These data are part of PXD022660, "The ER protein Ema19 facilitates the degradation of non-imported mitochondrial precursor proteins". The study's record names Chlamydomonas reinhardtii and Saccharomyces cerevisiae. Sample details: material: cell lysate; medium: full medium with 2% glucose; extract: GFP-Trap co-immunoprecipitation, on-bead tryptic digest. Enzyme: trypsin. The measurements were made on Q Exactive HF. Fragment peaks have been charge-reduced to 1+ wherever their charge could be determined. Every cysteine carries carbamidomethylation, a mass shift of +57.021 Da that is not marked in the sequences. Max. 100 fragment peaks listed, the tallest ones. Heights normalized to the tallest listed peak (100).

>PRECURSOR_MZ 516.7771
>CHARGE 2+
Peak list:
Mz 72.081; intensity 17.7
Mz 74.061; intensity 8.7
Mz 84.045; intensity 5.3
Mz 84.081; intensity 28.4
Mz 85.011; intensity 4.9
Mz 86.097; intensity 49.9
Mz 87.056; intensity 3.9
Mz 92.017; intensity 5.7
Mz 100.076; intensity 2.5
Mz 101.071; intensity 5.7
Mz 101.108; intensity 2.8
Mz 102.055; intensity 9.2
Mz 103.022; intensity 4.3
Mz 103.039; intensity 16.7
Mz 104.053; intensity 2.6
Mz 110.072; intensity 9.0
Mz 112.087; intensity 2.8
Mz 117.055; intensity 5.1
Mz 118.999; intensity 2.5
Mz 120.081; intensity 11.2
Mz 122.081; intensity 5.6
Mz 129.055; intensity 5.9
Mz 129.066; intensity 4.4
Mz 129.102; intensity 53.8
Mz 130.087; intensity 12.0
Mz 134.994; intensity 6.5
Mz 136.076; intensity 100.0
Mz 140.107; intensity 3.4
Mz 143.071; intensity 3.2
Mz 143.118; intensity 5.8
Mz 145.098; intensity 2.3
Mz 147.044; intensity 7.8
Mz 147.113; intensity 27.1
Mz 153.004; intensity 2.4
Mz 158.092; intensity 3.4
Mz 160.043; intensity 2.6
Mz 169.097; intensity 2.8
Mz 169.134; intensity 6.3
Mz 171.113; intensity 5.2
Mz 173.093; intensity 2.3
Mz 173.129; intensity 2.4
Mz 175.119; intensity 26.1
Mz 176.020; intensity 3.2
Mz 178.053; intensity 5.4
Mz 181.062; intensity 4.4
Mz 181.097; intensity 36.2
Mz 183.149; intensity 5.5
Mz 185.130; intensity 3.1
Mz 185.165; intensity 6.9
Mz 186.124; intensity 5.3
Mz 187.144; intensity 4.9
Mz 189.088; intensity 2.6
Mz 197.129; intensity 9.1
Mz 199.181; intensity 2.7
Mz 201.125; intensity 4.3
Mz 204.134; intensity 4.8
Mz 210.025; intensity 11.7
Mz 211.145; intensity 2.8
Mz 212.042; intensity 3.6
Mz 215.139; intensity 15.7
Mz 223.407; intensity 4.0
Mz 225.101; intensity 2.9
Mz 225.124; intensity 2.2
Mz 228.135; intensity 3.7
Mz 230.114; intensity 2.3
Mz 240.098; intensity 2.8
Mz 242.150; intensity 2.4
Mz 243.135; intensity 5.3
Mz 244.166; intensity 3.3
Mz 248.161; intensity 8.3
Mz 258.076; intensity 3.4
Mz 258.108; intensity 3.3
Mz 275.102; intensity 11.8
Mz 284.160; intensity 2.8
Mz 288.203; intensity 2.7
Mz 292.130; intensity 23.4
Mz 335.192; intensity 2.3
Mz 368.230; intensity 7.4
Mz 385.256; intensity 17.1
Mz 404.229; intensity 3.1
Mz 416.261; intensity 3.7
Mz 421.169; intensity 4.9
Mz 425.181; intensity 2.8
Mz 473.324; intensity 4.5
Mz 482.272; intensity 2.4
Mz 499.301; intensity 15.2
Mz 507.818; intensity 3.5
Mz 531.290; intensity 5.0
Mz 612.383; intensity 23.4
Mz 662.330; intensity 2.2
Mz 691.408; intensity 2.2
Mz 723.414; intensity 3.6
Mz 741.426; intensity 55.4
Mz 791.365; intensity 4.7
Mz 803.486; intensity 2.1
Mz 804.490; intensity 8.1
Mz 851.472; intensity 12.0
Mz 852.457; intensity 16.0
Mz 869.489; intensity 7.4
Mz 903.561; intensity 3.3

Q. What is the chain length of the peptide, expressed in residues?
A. 8 amino acid residues.

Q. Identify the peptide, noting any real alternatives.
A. YQELNPIR (99%)

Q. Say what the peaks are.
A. 175.119 (y1); 288.203 (y2); 385.256 (y3); 499.301 (y4); 612.383 (y5); 741.426 (y6); 869.489 (y7); 292.130 (b2); 421.169 (b3); 158.092 (y1-NH3); 368.230 (y3-NH3); 482.272 (y4-NH3); 723.414 (y6-H2O); 851.472 (y7-H2O); 852.457 (y7-NH3); 275.102 (b2-NH3); 183.149 (internal PI-CO); 211.145 (internal PI); 215.139 (internal EL-CO); 225.124 (internal EL-H2O); 228.135 (internal LN); 230.114 (internal QE-CO); 240.098 (internal QE-H2O); 243.135 (internal EL); 258.108 (internal QE); 84.045 (immonium E-H2O); 86.097 (immonium L/I); 87.056 (immonium N); 101.071 (immonium Q); 102.055 (immonium E); 112.087 (immonium R-NH3); 136.076 (immonium Y)

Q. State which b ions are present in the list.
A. b2 and b3.

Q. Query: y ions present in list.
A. y1, y2, y3, y4, y5, y6 and y7.

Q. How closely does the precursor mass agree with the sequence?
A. Theoretical m/z = 516.7773, thus error = -0.3 ppm.

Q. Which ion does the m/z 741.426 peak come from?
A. Assignment for m/z 741.426: y6, i.e. the last 6 residues (ELNPIR), charge 1+.